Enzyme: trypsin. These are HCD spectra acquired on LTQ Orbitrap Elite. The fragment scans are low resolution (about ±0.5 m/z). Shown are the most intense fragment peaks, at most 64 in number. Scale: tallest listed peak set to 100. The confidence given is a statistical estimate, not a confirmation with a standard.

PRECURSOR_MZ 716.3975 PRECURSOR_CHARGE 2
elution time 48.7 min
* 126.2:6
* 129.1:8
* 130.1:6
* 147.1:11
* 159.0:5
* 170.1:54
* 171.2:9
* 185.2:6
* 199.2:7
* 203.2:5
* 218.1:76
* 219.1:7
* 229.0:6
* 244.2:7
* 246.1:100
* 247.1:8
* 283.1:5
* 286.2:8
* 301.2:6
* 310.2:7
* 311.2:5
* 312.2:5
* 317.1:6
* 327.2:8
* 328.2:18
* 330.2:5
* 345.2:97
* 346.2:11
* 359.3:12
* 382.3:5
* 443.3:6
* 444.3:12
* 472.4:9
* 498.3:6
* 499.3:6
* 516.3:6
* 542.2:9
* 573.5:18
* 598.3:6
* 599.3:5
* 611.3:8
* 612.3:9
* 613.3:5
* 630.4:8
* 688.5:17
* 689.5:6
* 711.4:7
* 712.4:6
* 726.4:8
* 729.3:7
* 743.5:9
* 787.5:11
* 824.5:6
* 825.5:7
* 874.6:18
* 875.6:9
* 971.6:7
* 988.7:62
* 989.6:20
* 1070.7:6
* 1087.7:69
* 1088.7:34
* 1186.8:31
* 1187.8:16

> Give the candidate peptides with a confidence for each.
NMVVNSVDTLLVK
Probability: 99%

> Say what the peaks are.
147.1 = y1 | 359.3 = y3 | 472.4 = y4 | 573.5 = y5 | 688.5 = y6 | 787.5 = y7 | 874.6 = y8 | 988.7 = y9 | 1087.7 = y10 | 1186.8 = y11 | 246.1 = b2 | 345.2 = b3 | 444.3 = b4 | 129.1 = y1-18 | 971.6 = y9-17 | 1070.7 = y10-17 | 229.0 = b2-17 | 327.2 = b3-18 | 328.2 = b3-17 | 726.4 = b7-18 | 218.1 = a2 | 317.1 = a3 | 689.5 = y6 13C | 875.6 = y8 13C | 989.6 = y9 13C | 1088.7 = y10 13C | 1187.8 = y11 13C

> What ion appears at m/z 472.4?
m/z 472.4 is y4: the last 4 residues (LLVK), charge 1+.

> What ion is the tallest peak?
m/z: 246.1 | Ion: b2 | Description: the first 2 residues (NM), charge 1+

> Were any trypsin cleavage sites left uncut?
No site was missed.

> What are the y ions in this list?
y1, y3, y4, y5, y6, y7, y8, y9, y10 and y11.